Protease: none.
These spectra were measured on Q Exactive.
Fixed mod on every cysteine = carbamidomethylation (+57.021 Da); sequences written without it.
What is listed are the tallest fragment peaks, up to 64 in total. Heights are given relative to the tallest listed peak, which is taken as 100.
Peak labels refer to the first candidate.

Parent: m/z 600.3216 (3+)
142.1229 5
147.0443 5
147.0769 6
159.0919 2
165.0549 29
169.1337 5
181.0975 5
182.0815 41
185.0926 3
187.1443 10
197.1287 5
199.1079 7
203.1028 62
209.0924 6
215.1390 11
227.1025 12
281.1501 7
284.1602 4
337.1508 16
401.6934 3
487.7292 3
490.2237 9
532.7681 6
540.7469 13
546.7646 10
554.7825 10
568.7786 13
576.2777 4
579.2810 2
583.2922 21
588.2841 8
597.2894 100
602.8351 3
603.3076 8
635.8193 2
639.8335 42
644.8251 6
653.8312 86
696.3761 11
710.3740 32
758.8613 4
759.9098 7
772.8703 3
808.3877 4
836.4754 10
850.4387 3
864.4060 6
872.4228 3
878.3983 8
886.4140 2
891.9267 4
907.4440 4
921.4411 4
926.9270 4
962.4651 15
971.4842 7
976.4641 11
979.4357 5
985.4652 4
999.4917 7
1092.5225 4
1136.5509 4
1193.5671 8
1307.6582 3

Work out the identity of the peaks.
182.0815 [y1] | 281.1501 [y2] | 215.1390 [b2] | 999.4917 [b9] | 1136.5509 [b10] | 568.7786 [b10 2+] | 1193.5671 [b11] | 597.2894 [b11 2+] | 653.8312 [b12 2+] | 710.3740 [b13 2+] | 759.9098 [b14 2+] | 197.1287 [b2-H2O] | 284.1602 [b3-H2O] | 588.2841 [b11-H2O 2+] | 644.8251 [b12-H2O 2+] | 187.1443 [a2]

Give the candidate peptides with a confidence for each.
ITSSYYRGAHGIIVVY
Confidence: very high

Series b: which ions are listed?
b2, b9, b10, b11, b12, b13 and b14.